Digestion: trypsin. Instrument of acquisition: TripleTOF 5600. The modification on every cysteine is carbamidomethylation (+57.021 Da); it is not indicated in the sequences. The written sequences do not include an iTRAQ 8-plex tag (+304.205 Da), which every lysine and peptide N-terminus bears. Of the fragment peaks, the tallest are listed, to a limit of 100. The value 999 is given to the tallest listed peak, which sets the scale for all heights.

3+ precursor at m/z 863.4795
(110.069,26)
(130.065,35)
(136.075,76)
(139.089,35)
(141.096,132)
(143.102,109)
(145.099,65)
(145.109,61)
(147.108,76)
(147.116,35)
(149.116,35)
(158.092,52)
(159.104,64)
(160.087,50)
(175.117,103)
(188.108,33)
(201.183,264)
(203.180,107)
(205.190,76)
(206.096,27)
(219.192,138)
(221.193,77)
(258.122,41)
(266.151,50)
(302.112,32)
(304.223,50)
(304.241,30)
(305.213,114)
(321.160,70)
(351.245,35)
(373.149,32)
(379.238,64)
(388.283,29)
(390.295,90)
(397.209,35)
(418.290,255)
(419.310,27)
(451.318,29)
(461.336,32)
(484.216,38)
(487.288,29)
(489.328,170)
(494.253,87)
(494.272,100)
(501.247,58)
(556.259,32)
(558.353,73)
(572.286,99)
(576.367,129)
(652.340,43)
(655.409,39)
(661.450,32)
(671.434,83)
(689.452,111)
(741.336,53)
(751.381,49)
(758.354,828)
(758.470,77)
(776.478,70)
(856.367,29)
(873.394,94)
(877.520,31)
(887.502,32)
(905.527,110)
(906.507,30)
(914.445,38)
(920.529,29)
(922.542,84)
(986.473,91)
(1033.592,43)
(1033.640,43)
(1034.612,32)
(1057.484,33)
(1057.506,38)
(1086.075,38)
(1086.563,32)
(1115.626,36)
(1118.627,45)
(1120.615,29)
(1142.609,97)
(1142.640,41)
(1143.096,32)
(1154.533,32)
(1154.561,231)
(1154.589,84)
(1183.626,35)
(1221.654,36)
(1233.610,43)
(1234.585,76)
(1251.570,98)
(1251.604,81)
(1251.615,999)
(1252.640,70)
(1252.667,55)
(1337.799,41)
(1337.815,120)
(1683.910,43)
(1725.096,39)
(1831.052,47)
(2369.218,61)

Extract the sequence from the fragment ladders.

Precursor m/z = 863.4795, charge = 3+, neutral mass = 2587.417 Da.

y series, read from the C-terminus, beginning at water plus a proton (19.018):
y1 175.117: +156.099 = R
y3 501.247: +326.130 = perhaps Y + Y
y4 572.286: +71.039 = A
y5 758.354: +186.068 = W
y6 873.394: +115.040 = D
y7 986.473: +113.079 = L/I
y8 1057.506: +71.033 = A
y9 1154.561: +97.055 = P
y10 1251.615: +97.054 = P
y11 1683.910: +432.295 = K(+304.21)
Last y ion to whole peptide (MH+): 904.51 = a gap that this step does not resolve

b ladder as read from the N-terminus, with a proton (1.007) as the base:
b1 418.290: +417.283 = L/I with the terminal +304.21
b2 489.328: +71.038 = A
b3 576.367: +87.039 = S
b4 689.452: +113.085 = L/I
b5 776.478: +87.026 = S
b6 905.527: +129.049 = E
b7 1337.815: +432.288 = K(+304.21)
b 1831.052: +493.237 = a gap that this step does not resolve

These steps get as far as LASLSEKPPALDWA[326.130 Da]R, leaving the gaps open. Mass does not tell L from I, so L stands for either.

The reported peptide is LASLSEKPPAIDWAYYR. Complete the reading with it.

YY weighs 326.127, for the gap of 326.130.
Peptide mass: 2587.426 Da (calculated).

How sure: near certain
Identified fragments: 1251.615 (y10), 758.354 (y5), 418.290 (b1), 1154.561 (y9), 489.328 (b2), 576.367 (b3), 1337.815 (b7), 305.213 (tag ion), 689.452 (b4), 905.527 (b6), 175.117 (y1), 572.286 (y4), 873.394 (y6), 986.473 (y7), 390.295 (a1), 671.434 (b4-H2O), 758.470 (b5-H2O), 136.075 (immonium Y), 1234.585 (y10-NH3), 558.353 (b3-H2O), 321.160 (y2-NH3), 776.478 (b5), 501.247 (y3), 741.336 (y5-NH3), 158.092 (y1-NH3), 266.151 (int PPA), 1831.052 (b12), 1233.610 (y10-H2O), 1683.910 (y11), 258.122 (int WA), 484.216 (y3-NH3), 1086.075 (y16++), 1057.506 (y8), 397.209 (int PAID), 661.450 (a4), 302.112 (int DW), 373.149 (int DWA), 461.336 (a2), 887.502 (b6-H2O), 856.367 (y6-NH3)